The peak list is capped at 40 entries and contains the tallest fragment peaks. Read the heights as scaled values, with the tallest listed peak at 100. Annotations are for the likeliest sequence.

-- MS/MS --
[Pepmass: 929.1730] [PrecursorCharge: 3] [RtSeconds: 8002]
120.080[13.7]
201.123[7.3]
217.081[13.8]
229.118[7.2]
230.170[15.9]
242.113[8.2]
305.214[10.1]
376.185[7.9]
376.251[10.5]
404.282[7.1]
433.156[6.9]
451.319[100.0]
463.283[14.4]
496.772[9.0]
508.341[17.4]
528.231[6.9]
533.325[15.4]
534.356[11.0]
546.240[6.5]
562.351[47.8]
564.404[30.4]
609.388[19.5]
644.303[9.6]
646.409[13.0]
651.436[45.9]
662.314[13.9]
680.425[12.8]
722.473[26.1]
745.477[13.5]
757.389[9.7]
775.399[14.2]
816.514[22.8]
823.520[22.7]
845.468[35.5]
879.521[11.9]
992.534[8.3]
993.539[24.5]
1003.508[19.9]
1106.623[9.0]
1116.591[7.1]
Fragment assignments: 451.319 [y1] | 564.404 [y2] | 651.436 [y3] | 722.473 [y4] | 823.520 [y5] | 662.314 [b7] | 775.399 [b8] | 1003.508 [b10] | 1116.591 [b11] | 644.303 [b7-H2O] | 757.389 [b8-H2O] | 201.123 [internal IS] | 217.081 [internal SE] | 229.118 [internal LD] | 376.185 [internal DFL] | 433.156 [internal SETD] | 120.080 [imm(F)] | 305.214 [tag ion]
Peptide: LGSAADFLLDISETDLSTLTASIK(tmtpro) [90%]
Modifications: a TMTpro tag on K24; Chemical formula: C117[13C]7H206N26[15N]2O43; Calculated monoisotopic mass: 2784.4969 Da; Precursor mass error: +0.1 ppm; Backbone bonds with an ion: 9 of 23; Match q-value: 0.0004; Taxon: Mus musculus; Observed mass: 2784.497 Da; Stretches of unproven order: L1-F7, L9-D10, S12-L19

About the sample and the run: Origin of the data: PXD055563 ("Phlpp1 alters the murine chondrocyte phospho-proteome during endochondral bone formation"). The sample material stems from Mus musculus. The sample: material: chondrocytes; extract: total protein (unenriched); fraction: 06. The protease used was trypsin. Instrument | Orbitrap Fusion Lumos.